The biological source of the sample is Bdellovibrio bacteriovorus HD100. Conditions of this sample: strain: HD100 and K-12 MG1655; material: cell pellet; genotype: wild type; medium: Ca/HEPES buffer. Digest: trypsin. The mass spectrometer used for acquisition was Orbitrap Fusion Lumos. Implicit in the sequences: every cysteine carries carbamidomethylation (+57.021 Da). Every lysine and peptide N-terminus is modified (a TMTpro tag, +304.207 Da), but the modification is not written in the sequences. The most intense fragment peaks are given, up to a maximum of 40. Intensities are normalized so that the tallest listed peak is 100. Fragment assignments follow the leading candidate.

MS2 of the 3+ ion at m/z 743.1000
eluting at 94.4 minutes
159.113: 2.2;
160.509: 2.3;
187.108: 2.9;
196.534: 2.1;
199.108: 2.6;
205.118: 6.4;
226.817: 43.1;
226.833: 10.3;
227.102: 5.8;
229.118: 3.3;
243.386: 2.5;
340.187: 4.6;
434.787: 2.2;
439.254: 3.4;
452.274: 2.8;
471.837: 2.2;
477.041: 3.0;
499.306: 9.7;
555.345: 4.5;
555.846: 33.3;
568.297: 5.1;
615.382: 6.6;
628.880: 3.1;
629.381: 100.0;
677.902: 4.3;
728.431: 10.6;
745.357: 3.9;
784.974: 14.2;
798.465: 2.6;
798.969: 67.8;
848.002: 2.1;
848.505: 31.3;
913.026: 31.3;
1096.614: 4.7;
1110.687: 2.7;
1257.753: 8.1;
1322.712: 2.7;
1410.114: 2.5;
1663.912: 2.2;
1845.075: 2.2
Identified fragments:
| m/z | ion |
|---|---|
| 629.381 | b5(2+) |
| 798.969 | b8(2+) |
| 555.846 | b4(2+) |
| 848.505 | b9(2+) |
| 913.026 | b10(2+) |
| 499.306 | b3(2+) |
| 1257.753 | b5 |
| 205.118 | y2 |
| 227.102 | internal PE |
| 568.297 | internal PEIVE |
| 340.187 | internal PEI |
| 677.902 | b6(2+) |
| 439.254 | internal PEIV |
| 229.118 | internal VE |
| 187.108 | y2-H2O |
| 1110.687 | b4 |
| 199.108 | internal PE-CO |
| 434.787 | b2(2+) |
ID: MKELFPEIVEVVSV
Posterior probability: 0.99
Error: -2.2 ppm
Explained intensity: 71%
Bonds covered: 9 of 13
Protein match: NifU related protein (Bd2341, Q6MKP7)
Organism: Bdellovibrio bacteriovorus
Neutral mass: 2226.278 Da
Residues the ladder does not order: M1-K2, E7-I8, S13-V14